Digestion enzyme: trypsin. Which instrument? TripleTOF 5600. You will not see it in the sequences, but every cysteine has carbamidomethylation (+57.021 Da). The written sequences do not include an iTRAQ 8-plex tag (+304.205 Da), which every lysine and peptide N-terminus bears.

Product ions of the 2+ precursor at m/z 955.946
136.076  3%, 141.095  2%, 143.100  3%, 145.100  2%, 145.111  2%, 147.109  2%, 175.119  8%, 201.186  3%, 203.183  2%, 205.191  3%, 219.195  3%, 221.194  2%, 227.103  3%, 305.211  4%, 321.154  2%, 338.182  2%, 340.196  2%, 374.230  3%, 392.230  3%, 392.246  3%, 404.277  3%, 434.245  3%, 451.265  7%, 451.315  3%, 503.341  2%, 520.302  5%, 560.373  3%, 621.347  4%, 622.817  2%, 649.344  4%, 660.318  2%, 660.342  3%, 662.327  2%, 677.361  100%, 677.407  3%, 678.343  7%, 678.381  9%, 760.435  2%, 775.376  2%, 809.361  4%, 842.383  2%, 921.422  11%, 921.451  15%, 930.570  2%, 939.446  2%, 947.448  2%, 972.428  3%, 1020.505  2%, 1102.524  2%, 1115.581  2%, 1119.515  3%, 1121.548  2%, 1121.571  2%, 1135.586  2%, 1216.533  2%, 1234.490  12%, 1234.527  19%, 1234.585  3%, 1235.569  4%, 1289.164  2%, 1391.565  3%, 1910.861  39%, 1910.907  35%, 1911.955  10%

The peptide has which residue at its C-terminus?
R (arginine).

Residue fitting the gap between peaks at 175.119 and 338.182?
For a gap of 163.063, the match is tyrosine (Y), with residue mass 163.063.

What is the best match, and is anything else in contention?
SQECYFDPELYR
Probability correct: 99%
Alternatives: none found

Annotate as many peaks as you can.
677.361 y5; 1234.527 b7; 921.451 y7-18; 175.119 y1; 451.265 y3; 520.302 b2; 649.344 b3; 305.211 intact tag; 621.347 a3; 809.361 b4; 392.246 b1; 660.342 y5-17; 972.428 b5; 1119.515 b6; 136.076 imm(Y); 434.245 y3-17; 227.103 internal PE; 1102.524 y8; 775.376 y6-17; 321.154 y2-17; 939.446 y7; 947.448 prec-17(2+); 338.182 y2; 1216.533 b7-18

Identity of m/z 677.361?
You are looking at y5 at m/z 677.361, which corresponds to the last 5 residues (PELYR), charge 1+.